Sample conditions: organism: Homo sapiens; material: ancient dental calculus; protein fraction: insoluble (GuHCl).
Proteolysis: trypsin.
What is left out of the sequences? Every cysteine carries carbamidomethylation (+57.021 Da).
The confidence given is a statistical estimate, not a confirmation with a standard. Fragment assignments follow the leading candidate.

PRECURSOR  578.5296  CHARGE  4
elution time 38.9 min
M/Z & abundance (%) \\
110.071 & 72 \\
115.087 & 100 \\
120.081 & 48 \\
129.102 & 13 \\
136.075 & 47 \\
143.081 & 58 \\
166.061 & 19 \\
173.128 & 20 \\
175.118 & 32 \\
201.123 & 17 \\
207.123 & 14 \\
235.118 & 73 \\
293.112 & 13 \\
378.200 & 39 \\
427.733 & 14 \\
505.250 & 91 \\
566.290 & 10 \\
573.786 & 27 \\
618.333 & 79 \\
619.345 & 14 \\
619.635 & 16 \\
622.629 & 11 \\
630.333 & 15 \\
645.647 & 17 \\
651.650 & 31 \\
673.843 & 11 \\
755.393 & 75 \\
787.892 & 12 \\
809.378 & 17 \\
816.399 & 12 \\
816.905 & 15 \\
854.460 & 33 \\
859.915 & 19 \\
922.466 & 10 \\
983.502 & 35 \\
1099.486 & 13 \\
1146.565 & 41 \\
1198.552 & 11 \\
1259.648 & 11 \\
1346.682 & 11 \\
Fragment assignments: {"175.118": "y1 +R", "505.250": "y4 +GSW", "618.333": "y5 +I", "755.393": "y6 +H", "378.200": "y6++", "854.460": "y7 +V", "427.733": "y7++", "983.502": "y8 +E", "1146.565": "y9 +Y", "573.786": "y9++", "1259.648": "y10 +I", "630.333": "y10++", "1346.682": "y11 +S", "673.843": "y11++", "787.892": "y13++ +PM", "816.399": "y14++ +G", "859.915": "y15++ +S", "651.650": "y17+++ +PH", "143.081": "b2 +AA", "115.087": "a2", "173.128": "int(SI-CO)", "201.123": "int(SI)", "207.123": "int(PH-CO)", "235.118": "int(PH)", "293.112": "int(YE)", "110.071": "imm H", "136.075": "imm Y", "816.905": "y14++ isotope"}
Peptide: AATDPHSGPMSIYEVHIGSWR 99%
PTMs: none
Theoretical neutral mass: 2310.0852 Da
Backbone bonds with an ion: 14 of 20
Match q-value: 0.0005
Residues the ladder does not order: T3-D4, P5-H6, P9-M10, G18-W20